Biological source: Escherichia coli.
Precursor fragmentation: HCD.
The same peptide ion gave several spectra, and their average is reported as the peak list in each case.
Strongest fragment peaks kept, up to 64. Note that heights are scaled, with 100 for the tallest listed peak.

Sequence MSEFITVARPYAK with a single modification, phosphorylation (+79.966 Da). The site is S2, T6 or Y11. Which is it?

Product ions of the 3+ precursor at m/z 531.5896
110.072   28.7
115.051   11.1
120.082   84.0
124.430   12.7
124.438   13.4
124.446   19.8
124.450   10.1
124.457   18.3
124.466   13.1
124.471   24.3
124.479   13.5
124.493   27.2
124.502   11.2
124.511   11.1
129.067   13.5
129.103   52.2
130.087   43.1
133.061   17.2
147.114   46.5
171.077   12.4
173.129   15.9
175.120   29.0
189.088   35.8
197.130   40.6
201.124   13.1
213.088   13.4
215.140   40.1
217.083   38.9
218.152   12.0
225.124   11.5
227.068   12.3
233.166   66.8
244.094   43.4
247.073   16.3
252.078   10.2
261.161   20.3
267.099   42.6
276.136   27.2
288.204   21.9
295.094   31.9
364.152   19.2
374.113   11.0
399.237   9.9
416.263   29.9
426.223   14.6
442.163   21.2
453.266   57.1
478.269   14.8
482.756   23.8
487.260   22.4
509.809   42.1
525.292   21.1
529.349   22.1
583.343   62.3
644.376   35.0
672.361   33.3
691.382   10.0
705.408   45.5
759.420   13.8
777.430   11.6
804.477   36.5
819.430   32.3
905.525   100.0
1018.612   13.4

It is on S2, making the peptide MS(+79.97)EFITVARPYAK. Ion evidence (y8++ at 453.266, y10++ at 583.343 and y8 at 905.525) fits S2, not T6. For y8++ at 453.266, y10++ at 583.343 and y8 at 905.525, S2 gives a match and placement on Y11 gives none.

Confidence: 0.99
Annotation:
120.082	F immonium
129.103	y1-H2O
130.087	y1-NH3
147.114	y1
201.124	y2-NH3
218.152	y2
453.266	y8++
478.269	y4
509.809	y9++
583.343	y10++
705.408	y6
804.477	y7
905.525	y8
1018.612	y9